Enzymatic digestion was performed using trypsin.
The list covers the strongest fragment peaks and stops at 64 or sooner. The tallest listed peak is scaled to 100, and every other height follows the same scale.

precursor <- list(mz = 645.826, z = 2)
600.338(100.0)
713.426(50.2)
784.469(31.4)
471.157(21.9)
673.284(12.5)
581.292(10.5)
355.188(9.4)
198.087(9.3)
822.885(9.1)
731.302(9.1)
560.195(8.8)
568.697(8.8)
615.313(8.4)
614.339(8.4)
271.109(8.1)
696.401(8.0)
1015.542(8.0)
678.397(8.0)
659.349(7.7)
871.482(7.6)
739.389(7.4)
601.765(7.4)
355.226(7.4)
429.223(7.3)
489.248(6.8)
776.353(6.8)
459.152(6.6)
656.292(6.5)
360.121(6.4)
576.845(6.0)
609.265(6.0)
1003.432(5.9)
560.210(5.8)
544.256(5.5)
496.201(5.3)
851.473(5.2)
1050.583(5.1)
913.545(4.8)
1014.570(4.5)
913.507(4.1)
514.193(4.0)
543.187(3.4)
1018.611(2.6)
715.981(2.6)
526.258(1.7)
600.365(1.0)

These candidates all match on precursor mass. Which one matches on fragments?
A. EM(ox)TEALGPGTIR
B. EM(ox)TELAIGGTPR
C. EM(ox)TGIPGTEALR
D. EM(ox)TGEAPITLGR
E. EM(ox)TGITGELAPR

A, namely EM(ox)TEALGPGTIR.

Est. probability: 0.90
Assignments: {"b(3)-H2O": 360.121, "b(5)-H2O": 560.195, "y(11)^2": 581.292, "y(6)": 600.338, "b(6)-H2O": 673.284, "y(7)-NH3": 696.401, "y(7)": 713.426, "y(8)": 784.469, "y(9)": 913.507, "b(10)": 1003.432, "y(10)": 1014.570}